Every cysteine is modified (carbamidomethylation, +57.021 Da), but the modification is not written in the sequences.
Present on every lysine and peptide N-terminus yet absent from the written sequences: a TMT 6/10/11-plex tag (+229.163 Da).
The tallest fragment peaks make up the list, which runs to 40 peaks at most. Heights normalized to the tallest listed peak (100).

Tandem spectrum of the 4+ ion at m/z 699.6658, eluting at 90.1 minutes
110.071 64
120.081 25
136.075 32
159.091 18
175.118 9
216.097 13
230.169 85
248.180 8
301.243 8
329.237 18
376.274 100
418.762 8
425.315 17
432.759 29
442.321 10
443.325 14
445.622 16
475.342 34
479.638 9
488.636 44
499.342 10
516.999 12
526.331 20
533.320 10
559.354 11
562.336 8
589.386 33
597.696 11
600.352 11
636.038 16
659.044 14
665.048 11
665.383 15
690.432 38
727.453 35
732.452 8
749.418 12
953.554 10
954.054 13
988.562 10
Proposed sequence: VIGIDHIKELVDDSITNVK
Reliability: 99%
Mods: only the fixed ones
Elemental formula: C117[13C]12H218N27[15N]3O37
Share of listed intensity explained: 75%
Bond coverage: 16 of 18
Protein: Protein-L-isoaspartate(D-aspartate) O-methyltransferase (Pcmt1, P23506)
Location: 106-124
Observed mass: 2794.634 Da
Order taken from the database: I4-D5, I7-K8
Peak annotations: 376.274: y1, 230.169: intact tag, 110.071: imm H, 488.636: b9^3, 690.432: y4, 727.453: b5, 475.342: y2, 589.386: y3, 432.759: b6^2, 526.331: b10^3, 329.237: b1, 445.622: b8^3, 636.038: b13^3, 665.383: b14^3 13C, 216.097: TN internal, 954.054: b13^2 13C, 665.048: b14^3, 559.354: b11^3, 597.696: b12^3, 499.342: b3, 442.321: b2, 953.554: b13^2, 732.452: b9^2, 301.243: a1

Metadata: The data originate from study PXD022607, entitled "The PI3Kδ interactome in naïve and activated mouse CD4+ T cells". The material is from Mus musculus. Affinity purification of biotin-tagged PI3K p110δ from primary mouse CD4+ T cells, compared with control purifications from BirA-only mice, identifies the p110δ interactome. Purifications from unstimulated and TCR-stimulated cells were compared, and the interactome of naïve CD4+ T cells was compared with that of IL-2-expanded T cell blasts. Three independent experiments were TMT10plex-labelled and pooled. Protein cleavage by trypsin. Fragmentation by HCD; spectra measured on Q Exactive Plus.